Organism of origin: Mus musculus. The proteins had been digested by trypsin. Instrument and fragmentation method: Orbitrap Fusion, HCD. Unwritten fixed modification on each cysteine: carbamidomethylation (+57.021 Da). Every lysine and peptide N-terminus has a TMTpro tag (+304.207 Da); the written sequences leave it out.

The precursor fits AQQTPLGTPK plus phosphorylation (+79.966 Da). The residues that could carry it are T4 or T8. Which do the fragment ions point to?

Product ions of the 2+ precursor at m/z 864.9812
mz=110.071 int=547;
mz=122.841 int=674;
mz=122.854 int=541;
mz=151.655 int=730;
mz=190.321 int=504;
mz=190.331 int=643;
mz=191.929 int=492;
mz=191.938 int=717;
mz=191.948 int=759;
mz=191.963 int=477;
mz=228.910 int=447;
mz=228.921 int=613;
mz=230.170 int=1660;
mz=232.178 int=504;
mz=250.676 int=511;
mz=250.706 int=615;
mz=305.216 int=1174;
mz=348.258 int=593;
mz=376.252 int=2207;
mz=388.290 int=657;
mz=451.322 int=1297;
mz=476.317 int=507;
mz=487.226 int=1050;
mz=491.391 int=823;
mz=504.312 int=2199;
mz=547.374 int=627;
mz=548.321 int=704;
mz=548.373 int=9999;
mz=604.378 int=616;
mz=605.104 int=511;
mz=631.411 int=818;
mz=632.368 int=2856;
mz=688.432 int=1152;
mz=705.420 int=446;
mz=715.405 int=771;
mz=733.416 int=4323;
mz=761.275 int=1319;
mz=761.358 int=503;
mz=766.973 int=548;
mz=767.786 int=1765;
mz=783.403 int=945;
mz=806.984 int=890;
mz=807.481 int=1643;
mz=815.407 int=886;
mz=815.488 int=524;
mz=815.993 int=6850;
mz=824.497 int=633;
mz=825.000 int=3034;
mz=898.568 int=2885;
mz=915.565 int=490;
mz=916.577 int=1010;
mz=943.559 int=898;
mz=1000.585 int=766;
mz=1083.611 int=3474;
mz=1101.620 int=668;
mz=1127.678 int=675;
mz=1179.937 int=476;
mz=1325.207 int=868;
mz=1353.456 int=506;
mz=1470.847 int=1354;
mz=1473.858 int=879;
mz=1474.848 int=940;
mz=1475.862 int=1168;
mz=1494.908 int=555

Evidence: b4 at 733.416, b6 at 943.559 and b7 at 1000.585. Fits T8. Does not fit T4. The peptide is AQQTPLGT(+79.97)PK; the site is T8.

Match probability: 99%
Peak annotations: {"whole tag": 305.216, "a1": 348.258, "b1": 376.252, "y1": 451.322, "a2": 476.317, "b2": 504.312, "y2": 548.373, "a3": 604.378, "y3-H3PO4": 631.411, "b3": 632.368, "y4-H3PO4": 688.432, "a4": 705.420, "b4-H2O": 715.405, "b4": 733.416, "precursor-H3PO4^2": 815.993, "y6-H3PO4": 898.568, "a6": 915.565, "b6": 943.559, "b7": 1000.585, "b8-H3PO4": 1083.611, "y8-H3PO4": 1127.678}